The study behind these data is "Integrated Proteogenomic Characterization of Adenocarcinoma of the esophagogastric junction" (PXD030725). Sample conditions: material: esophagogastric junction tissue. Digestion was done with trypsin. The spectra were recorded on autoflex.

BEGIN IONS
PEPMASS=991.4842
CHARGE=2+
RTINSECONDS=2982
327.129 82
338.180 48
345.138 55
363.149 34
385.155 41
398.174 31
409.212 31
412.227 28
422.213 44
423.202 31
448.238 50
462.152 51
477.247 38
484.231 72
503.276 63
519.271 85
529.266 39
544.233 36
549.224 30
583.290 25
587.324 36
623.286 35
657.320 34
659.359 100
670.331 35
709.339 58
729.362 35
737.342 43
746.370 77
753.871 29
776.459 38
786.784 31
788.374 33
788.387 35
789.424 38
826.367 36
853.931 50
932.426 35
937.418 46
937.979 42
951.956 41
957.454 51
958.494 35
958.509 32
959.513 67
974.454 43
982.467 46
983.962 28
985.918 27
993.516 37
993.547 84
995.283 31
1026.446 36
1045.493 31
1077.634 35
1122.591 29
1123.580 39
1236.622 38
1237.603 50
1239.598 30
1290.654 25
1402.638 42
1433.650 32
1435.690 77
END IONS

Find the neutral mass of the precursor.
It comes to 1980.954 Da, via (m/z − 1.00728) × 2.

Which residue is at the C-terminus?
R, arginine.

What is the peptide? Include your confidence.
SSTSIAQADYGLEHLAYR - 99%

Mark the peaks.
338.180 [y2] | 345.138 [b4-H2O] | 363.149 [b4] | 409.212 [y3] | 529.266 [b6-H2O] | 657.320 [b7-H2O] | 659.359 [y5] | 709.339 [y12-H2O++] | 746.370 [b8] | 753.871 [y13++] | 853.931 [y15++] | 958.509 [y8] | 982.467 [prec-H2O++] | 1236.622 [y10] | 1435.690 [y12]

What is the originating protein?
Methionine synthase (MTR, Q99707), residues 99 to 116.